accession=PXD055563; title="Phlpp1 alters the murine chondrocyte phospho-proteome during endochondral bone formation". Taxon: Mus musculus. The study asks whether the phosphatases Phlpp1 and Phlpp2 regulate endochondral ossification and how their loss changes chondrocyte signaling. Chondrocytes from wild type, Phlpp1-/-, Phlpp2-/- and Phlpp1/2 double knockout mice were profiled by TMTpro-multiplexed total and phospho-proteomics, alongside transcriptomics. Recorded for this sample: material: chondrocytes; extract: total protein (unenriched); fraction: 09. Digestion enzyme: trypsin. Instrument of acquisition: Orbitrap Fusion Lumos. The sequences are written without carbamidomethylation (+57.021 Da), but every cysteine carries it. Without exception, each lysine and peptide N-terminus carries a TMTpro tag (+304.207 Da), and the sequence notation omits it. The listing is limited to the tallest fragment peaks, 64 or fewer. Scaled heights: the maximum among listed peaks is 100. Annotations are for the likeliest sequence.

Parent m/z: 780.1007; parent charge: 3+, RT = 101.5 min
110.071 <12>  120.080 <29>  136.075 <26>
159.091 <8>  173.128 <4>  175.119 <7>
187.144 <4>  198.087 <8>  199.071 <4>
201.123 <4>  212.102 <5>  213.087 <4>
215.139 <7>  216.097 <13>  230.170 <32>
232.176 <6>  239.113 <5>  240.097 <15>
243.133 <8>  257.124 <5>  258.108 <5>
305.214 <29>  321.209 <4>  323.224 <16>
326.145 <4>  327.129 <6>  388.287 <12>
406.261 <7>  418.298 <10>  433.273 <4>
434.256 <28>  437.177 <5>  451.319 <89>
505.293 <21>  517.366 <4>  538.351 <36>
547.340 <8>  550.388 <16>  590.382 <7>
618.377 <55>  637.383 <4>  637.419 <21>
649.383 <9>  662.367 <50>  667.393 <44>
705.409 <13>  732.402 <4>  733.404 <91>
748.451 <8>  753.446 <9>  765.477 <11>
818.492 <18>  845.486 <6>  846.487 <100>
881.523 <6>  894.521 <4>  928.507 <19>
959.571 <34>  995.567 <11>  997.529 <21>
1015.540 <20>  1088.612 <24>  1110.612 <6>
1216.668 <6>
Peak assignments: {"y1": 451.32, "y2": 550.39, "y3": 637.42, "y4": 765.48, "y5": 894.52, "y6": 995.57, "b1": 434.26, "b2": 505.29, "b3": 618.38, "b5": 928.51, "b6": 1015.54, "y4-NH3": 748.45, "b6-H2O": 997.53, "b7-H2O": 1110.61, "a1": 406.26, "a3": 590.38, "internal-SL-CO": 173.13, "internal-LT-CO": 187.14, "internal-TN-H2O": 198.09, "internal-SL": 201.12, "internal-LT": 215.14, "internal-TN": 216.10, "internal-EQ-H2O": 240.10, "internal-EQ": 258.11, "imm F": 120.08, "imm Y": 136.08, "tag ion": 305.21}
Putative peptide: EALYFSLTNTEQSVK (99%)
Elemental formula: C93[13C]14H170N20[15N]4O33; Precursor mass error: +3.8 ppm; Backbone bonds with an ion: 11 of 14; Precursor neutral mass: 2337.280 Da; Order taken from the database: Y4-F5, L7-N9